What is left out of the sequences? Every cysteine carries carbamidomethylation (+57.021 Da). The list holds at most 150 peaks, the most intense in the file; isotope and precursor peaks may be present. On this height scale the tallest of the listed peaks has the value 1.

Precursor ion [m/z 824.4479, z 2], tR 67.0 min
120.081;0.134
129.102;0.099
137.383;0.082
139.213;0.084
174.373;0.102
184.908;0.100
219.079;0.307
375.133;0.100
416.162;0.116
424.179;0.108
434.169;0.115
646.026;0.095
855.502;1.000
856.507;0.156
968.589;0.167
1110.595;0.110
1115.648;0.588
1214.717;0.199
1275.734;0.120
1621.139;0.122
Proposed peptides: {"M[Oxidation]ASQVFIPLTVGGGVR": "90%"}
Formula: C73H122N20O21S
Matched intensity: 71%
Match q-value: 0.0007
Observed mass: 1646.881 Da
Peaks accounted for:
y9+ 855.502
y10+ +I 968.589
y11+ +F 1115.648
y12+ +V 1214.717
b2+ +M[Oxidation]A 219.079
b4+ +SQ 434.169
b4-H2O+ 416.162
imm. F 120.081
y9+ M+1 856.507

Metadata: Proteolysis was carried out with trypsin. MS instrument: Q Exactive | fragmentation: HCD.